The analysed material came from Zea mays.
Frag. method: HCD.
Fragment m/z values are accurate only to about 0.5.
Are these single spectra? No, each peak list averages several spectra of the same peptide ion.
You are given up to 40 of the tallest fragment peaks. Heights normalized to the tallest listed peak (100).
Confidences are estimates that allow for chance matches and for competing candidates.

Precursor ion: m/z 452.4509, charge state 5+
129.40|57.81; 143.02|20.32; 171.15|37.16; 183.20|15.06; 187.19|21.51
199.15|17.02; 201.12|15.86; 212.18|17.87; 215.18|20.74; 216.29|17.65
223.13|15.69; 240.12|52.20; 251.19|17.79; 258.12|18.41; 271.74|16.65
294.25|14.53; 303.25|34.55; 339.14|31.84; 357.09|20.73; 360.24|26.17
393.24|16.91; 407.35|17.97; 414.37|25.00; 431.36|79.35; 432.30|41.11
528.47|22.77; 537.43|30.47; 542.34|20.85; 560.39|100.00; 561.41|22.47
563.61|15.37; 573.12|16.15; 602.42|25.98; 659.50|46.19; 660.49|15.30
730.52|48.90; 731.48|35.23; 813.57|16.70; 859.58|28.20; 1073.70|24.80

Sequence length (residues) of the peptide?
It contains 21 residues.

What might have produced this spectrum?
EQVVAGTLHHLTLEAVEAGRK 0.99

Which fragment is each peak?
240.12	b(2)-H2O
258.12	b(2)
303.25	y(2)
339.14	b(3)-H2O
360.24	y(3)
414.37	y(4)-NH3
431.36	y(4)
537.43	y(10)(2+)
542.34	y(5)-H2O
560.39	y(5)
561.41	y(5) iso1
659.50	y(6)
660.49	y(6) iso1
730.52	y(7)
859.58	y(8)
1073.70	y(10)

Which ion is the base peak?
Peak m/z 560.39 -> y(5): the last 5 residues (EAGRK), charge 1+.

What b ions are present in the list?
b2.